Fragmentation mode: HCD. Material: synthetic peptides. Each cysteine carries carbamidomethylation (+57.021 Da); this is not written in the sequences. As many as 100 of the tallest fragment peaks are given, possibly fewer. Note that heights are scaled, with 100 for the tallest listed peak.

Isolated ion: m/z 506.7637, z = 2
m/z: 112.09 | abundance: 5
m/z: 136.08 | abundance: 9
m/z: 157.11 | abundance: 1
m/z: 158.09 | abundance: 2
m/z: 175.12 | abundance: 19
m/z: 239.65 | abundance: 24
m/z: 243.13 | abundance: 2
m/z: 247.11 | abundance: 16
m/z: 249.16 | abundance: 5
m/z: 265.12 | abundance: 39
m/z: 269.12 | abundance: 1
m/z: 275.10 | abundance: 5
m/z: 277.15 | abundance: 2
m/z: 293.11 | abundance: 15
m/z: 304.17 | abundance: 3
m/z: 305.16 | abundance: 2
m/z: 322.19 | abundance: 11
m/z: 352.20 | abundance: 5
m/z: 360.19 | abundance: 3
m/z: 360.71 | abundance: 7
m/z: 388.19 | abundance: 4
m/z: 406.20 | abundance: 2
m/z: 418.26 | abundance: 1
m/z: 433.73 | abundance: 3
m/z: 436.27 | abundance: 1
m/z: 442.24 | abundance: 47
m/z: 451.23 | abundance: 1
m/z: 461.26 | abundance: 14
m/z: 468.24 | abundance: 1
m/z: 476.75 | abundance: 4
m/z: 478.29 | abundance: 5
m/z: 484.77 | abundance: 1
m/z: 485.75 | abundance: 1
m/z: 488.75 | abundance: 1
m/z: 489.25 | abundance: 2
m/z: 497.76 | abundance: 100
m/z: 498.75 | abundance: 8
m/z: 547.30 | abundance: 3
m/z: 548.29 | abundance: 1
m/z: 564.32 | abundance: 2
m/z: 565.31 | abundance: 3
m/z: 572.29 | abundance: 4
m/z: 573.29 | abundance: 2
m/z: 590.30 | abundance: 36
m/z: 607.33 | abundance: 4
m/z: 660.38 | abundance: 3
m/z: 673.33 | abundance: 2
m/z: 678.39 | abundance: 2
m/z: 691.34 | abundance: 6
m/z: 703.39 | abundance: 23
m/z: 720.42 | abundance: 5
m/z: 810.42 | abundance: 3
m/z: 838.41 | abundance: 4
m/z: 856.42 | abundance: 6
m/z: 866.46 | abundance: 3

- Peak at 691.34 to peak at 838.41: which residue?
  For a gap of 147.07, the match is phenylalanine (F), with residue mass 147.07.

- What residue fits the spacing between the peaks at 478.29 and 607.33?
  The spacing comes out at 129.04. That corresponds to glutamate (E), residue mass 129.04.

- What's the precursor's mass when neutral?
  1011.513 Da [(m/z − 1.00728) × 2].

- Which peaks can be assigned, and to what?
  y1+	175.12
y2+	322.19
y3+	478.29
y4+	607.33
y4++	304.17
y5+	720.42
y5++	360.71
y6++	442.24
b2+	293.11
b3+	406.20
b5+	691.34
b6+	838.41
y1-H2O+	157.11
y1-NH3+	158.09
y2-NH3+	305.16
y3-NH3+	461.26
y4-NH3+	590.30
y5-NH3+	703.39
y5-NH3++	352.20
y6-NH3+	866.46
y6-NH3++	433.73
b2-H2O+	275.10
b3-H2O+	388.19
b5-H2O+	673.33
a2+	265.12
a6+	810.42
prec-H2O++	497.76
internal IE	243.13
internal YI-CO	249.16
internal YI	277.15
imm. R-NH3	112.09
imm. Y	136.08

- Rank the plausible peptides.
  - EYIERFR	high

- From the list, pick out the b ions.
  b2, b3, b5 and b6.

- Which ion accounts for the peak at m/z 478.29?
  It is y3+ at m/z 478.29: the last 3 residues (RFR), charge 1+.

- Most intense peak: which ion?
  What appears at m/z 497.76 is prec-H2O++, namely the whole peptide after loss of water.

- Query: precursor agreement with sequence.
  That is an error of -0.9 ppm, since the calculated m/z is 506.7642.